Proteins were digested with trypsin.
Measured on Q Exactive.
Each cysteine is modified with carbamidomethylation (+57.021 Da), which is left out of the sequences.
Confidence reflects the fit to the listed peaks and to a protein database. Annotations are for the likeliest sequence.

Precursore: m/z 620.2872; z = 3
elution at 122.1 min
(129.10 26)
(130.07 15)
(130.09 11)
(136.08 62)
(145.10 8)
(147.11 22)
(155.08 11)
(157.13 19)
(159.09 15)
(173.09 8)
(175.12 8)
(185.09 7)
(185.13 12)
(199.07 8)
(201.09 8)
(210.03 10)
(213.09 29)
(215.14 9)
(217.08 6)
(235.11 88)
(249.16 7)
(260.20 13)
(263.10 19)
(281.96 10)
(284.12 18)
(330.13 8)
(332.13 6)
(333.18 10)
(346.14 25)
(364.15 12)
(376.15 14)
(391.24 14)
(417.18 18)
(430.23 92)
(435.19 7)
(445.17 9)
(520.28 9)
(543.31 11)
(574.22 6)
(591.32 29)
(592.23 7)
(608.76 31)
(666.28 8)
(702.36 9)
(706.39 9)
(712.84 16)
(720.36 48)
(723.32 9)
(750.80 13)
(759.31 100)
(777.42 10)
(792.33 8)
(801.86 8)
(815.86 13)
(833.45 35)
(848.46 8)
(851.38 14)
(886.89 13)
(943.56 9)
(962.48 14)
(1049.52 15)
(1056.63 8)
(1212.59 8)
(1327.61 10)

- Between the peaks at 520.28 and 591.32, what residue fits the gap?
  It works out to 71.04, which fits alanine (A) (residue mass 71.04).

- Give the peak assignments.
  147.11,y1
260.20,y2
391.24,y3
520.28,y4
591.32,y5
720.36,y6
833.45,y7
962.48,y8
1049.52,y9
1212.59,y10
1327.61,y11
712.84,y12^2
263.10,b2
364.15,b3
435.19,b4
129.10,y1-H2O
130.09,y1-NH3
702.36,y6-H2O
346.14,b3-H2O
417.18,b4-H2O
792.33,b7-H2O
235.11,a2
145.10,internal TA-CO
155.08,internal TA-H2O
173.09,internal TA
185.09,internal PD-CO
199.07,internal SE-H2O
201.09,internal EA
213.09,internal PD
217.08,internal SE
284.12,internal APD
330.13,internal EAE
332.13,internal AEM
376.15,internal PDY
592.23,internal PDYSE
136.08,immonium Y

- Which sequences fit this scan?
  DFTAPDYSELEAEMLK
Conf.: confident, 99%

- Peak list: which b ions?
  b2, b3 and b4.